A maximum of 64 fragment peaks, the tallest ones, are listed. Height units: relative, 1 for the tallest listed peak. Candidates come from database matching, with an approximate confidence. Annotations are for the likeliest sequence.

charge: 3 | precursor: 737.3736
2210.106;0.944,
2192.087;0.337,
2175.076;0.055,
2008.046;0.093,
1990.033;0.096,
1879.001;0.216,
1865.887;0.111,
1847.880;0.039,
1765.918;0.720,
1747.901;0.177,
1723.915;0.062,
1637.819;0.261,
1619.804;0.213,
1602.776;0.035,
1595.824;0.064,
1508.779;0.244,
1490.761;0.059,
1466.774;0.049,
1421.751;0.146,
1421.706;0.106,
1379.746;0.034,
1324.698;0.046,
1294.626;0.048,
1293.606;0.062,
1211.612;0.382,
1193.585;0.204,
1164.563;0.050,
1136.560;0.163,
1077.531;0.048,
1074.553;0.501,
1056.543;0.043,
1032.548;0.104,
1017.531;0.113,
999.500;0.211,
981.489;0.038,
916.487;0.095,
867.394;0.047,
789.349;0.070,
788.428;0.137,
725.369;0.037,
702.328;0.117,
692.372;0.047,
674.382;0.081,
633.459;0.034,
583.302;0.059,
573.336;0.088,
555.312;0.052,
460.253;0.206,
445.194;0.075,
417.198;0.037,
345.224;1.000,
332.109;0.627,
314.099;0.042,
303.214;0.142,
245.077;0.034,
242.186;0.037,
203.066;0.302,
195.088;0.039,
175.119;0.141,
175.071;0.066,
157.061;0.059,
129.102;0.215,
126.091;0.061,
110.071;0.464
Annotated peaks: none
Plausible peptides: unassigned
Neutral mass: 2209.099 Da

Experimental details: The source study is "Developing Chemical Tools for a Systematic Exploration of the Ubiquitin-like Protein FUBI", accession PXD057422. The sample derives from Homo sapiens. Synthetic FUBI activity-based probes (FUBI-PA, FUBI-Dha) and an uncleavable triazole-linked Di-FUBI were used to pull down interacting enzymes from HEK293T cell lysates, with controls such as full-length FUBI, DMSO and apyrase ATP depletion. Sample details: strain: HEK293T; material: cell lysate pulldown; extract: neutravidin affinity pulldown. Proteins were subjected to digestion with trypsin. Measurements were performed with Orbitrap Exploris 480 as the instrument. Fragments with a clear isotope pattern were recalculated as singly charged ions.